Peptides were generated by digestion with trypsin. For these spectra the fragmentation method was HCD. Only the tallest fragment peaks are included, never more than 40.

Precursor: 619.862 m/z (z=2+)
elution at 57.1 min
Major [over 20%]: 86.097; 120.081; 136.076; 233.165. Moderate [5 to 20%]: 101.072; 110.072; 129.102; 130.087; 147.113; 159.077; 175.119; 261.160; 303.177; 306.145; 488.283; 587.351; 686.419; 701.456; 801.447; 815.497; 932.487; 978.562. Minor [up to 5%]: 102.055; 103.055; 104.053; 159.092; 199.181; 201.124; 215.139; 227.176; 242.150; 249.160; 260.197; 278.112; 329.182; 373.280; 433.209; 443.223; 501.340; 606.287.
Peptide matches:
* FIYNSLQILK (99%)
PTMs: none
Elemental formula: C60H95N13O15
Intensity explained: 76%
Bonds covered: 7 of 9
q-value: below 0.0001
Residues whose order the peaks leave open: F1-I2, S5-L6
Ion assignments:
86.097,immonium L/I
101.072,immonium Q
120.081,immonium F
129.102,y1-H2O
130.087,y1-NH3
136.076,immonium Y
147.113,y1
199.181,internal IL-CO
201.124,internal SL
227.176,internal IL
233.165,a2
242.150,internal LQ
260.197,y2
261.160,b2
278.112,internal YN
329.182,internal SLQ
373.280,y3
443.223,internal NSLQ
501.340,y4
701.456,y6
815.497,y7
978.562,y8